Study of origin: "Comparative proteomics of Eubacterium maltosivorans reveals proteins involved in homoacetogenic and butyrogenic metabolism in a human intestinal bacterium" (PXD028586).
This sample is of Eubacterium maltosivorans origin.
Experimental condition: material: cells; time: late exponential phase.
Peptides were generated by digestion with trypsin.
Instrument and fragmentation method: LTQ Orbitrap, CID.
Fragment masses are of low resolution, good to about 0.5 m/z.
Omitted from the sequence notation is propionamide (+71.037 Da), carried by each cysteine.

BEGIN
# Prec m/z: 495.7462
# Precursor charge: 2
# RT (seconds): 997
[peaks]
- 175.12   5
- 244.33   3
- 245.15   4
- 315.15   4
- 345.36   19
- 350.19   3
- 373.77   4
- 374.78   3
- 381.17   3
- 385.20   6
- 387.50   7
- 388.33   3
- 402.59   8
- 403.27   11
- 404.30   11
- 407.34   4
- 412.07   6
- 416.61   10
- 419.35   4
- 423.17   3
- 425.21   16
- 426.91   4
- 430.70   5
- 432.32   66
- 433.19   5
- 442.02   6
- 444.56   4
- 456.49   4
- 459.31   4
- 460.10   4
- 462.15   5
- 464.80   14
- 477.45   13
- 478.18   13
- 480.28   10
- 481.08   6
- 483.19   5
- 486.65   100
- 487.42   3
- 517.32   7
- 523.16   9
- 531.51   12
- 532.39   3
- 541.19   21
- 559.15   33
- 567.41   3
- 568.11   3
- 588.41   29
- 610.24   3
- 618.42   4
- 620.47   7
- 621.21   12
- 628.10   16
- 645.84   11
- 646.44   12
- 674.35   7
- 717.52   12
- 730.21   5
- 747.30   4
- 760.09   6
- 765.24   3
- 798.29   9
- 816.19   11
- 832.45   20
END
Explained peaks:
y1 +R 175.12
y3 +GL 345.36
y4 +S 432.32
y5 +V 531.51
y6 +G 588.41
y7 +E 717.52
y8 +D 832.45
b4 403.27
b5 +G 460.10
b6 +V 559.15
b7 +S 646.44
b9 +GL 816.19
b4-18 385.20
b6-18 541.19
b9-18 798.29
precursor-18^2+ 486.65
y4 iso1 433.19
y5 iso1 532.39
Peptide call: GTDEGVSGLR
P(correct): 0.99
Calculated mass: 989.4778 Da; Precursor error: +0.1 ppm; Explained intensity: 56%; Bond coverage: 7 of 9; Measured neutral mass: 989.478 Da